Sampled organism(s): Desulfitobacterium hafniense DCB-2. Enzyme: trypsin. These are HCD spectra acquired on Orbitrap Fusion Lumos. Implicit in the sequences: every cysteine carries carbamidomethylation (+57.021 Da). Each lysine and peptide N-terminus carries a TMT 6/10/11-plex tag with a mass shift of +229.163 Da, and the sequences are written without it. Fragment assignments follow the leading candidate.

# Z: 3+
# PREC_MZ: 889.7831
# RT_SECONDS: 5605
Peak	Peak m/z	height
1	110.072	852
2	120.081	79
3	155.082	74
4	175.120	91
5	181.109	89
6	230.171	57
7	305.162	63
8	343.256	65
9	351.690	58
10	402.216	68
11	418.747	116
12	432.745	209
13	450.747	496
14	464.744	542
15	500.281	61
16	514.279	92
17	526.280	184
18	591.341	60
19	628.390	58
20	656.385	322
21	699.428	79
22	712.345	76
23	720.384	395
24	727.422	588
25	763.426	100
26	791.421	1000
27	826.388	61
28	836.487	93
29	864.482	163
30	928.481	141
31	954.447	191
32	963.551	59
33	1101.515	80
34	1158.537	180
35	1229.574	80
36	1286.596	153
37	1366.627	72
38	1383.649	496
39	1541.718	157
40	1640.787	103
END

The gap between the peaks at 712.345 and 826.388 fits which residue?
The gap amounts to 114.043; the matching residue is asparagine (N) at residue mass 114.043.

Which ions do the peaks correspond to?
mz,ion
175.120,y1
526.280,y4
712.345,y6
826.388,y7
954.447,y9
1101.515,y10
1158.537,y11
1229.574,y12
1286.596,y13
1383.649,y14
1541.718,y16
1640.787,y17
343.256,b1
591.341,b3
720.384,b4
791.421,b5
928.481,b6
464.744,b6++
514.279,b7++
305.162,y2-NH3
1366.627,y14-NH3
656.385,b4-CH4SO
727.422,b5-CH4SO
864.482,b6-CH4SO
963.551,b7-CH4SO
763.426,a5
155.082,internal-PG
110.072,imm H
120.081,imm F
230.171,tag ion

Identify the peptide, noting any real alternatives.
LM[Oxidation]TEAHVVGTPGAGFGANGEGFFR
Assignment confidence: near certain, 99%

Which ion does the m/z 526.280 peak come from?
The peak at m/z 526.280 comes from y4, that is, the last 4 residues (GFFR), charge 1+.